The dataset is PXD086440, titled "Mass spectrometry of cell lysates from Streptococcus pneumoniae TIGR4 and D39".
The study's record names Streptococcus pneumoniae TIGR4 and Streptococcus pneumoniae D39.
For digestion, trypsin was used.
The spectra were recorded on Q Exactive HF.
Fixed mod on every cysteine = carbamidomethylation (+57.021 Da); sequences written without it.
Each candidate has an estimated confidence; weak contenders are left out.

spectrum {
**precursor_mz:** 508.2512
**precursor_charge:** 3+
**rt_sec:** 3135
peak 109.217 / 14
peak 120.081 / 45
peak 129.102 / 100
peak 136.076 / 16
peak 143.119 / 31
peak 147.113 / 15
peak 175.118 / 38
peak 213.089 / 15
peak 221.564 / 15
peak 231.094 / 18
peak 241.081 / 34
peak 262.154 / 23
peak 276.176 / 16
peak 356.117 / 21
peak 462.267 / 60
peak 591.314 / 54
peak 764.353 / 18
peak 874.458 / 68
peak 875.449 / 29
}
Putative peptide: EEDFKPSVESLSR
How sure: 0.90
Mods: none; Formula: C65H103N17O25; Calculated monoisotopic mass: 1521.7311 Da; Precursor mass error: +0.4 ppm; Intensity explained: 54%; Cleavages seen: 5 of 12; Organism: Streptococcus pneumoniae; Precursor neutral mass: 1521.732 Da
Peak assignments:
120.08 → imm(F)
175.12 → y1
231.09 → a2
241.08 → b2-H2O
262.15 → y2
462.27 → y4
591.31 → y5
874.46 → y8